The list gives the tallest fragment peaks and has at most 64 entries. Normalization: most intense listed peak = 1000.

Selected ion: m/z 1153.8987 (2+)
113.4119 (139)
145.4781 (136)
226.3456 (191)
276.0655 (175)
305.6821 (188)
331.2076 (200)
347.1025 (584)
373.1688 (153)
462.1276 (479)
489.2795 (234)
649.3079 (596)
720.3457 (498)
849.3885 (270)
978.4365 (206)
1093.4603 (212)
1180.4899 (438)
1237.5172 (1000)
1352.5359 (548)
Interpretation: C[Carbamidomethyl]DADADC[Carbamidomethyl]M[Oxidation]DGSDEEAC[Carbamidomethyl]GTGVR
Confidence in the match: firm
Modifications: carbamidomethylation on C1, carbamidomethylation on C7, oxidation on M8 and carbamidomethylation on C16
Monoisotopic mass: 2305.7828 Da
Mass error: +0.0 ppm
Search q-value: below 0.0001
Protein match: Prolow-density lipoprotein receptor-related protein 1 (Lrp1, Q91ZX7)
Taxon: Mus musculus
Stretches of unproven order: C1-D2, A5-M8, G17-T18, G19-R21
Fragment ions: 276.0655 -> b2 | 331.2076 -> y3 | 347.1025 -> b3 | 462.1276 -> b4 | 489.2795 -> y5 | 649.3079 -> y6 | 720.3457 -> y7 | 849.3885 -> y8 | 978.4365 -> y9 | 1093.4603 -> y10 | 1180.4899 -> y11 | 1237.5172 -> y12 | 1352.5359 -> y13

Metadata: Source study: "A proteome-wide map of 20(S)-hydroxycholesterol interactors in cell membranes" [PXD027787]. The analysed material came from Mus musculus. Recorded for this sample: strain: NIH3T3; material: cell lysate; extract: biotinylated 20(S)-hydroxycholesterol probe pulldown. Proteolysis: trypsin. MS2 fragmentation method: HCD.